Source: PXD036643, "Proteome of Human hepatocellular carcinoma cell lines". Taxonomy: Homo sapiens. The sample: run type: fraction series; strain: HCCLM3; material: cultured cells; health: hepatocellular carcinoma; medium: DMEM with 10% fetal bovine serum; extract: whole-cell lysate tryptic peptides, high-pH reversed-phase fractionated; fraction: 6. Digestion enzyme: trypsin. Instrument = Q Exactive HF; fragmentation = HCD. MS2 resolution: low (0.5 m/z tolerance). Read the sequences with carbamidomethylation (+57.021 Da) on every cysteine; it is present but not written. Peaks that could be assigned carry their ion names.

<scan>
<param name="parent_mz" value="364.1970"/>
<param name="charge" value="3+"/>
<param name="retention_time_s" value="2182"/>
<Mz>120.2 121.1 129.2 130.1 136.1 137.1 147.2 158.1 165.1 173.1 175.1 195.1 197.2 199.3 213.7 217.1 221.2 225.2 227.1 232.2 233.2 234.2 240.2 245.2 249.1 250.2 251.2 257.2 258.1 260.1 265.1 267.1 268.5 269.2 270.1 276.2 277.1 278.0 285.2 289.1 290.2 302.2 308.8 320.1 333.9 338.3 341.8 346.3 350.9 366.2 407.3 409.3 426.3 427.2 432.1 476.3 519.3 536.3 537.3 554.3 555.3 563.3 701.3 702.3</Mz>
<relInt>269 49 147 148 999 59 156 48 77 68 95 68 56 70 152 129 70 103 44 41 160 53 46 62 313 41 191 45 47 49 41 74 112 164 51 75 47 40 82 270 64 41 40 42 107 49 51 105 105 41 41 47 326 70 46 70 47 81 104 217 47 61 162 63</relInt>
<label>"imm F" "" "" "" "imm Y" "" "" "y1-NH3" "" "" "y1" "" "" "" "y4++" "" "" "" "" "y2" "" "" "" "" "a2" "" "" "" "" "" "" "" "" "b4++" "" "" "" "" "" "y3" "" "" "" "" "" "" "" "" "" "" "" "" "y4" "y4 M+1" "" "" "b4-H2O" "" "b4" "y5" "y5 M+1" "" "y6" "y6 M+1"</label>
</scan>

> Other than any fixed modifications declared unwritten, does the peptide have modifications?
No, nothing to report.

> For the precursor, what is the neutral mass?
The calculation (m/z − 1.00728) × 3 returns 1089.569 Da.

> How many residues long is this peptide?
9 residues.

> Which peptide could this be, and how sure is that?
YILFQHGGR (prob. 99%)

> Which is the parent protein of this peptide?
F-box only protein 6 (FBXO6, Q9NRD1), residues 229 to 237.